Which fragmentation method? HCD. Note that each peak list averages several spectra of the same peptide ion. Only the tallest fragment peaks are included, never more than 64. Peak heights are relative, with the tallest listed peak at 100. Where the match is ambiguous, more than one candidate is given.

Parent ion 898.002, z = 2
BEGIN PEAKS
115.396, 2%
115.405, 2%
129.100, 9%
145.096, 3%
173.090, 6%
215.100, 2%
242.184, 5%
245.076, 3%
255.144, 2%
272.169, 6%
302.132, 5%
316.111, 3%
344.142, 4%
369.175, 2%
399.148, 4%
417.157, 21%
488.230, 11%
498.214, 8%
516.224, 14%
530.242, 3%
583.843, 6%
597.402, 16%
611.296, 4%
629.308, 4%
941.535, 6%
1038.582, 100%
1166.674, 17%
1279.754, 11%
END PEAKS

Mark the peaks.
ion	m/z
y2	272.169
y5	597.402
y9	941.535
y10	1038.582
y11	1166.674
y11++	583.843
y12	1279.754
b2	173.090
b3	302.132
b4	417.157
b5	516.224
b6	629.308
y2-NH3	255.144
b4-H2O	399.148
b5-H2O	498.214
b6-H2O	611.296
a2	145.096
a5	488.230
int(DV)	215.100
int(LK)	242.184
int(ED)	245.076
int(AED)	316.111
int(EDV)	344.142

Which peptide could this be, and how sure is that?
TAEDVLKPGTADILVPR (99%)

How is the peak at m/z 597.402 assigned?
The peak at m/z 597.402 comes from y5, that is, the last 5 residues (ILVPR), charge 1+.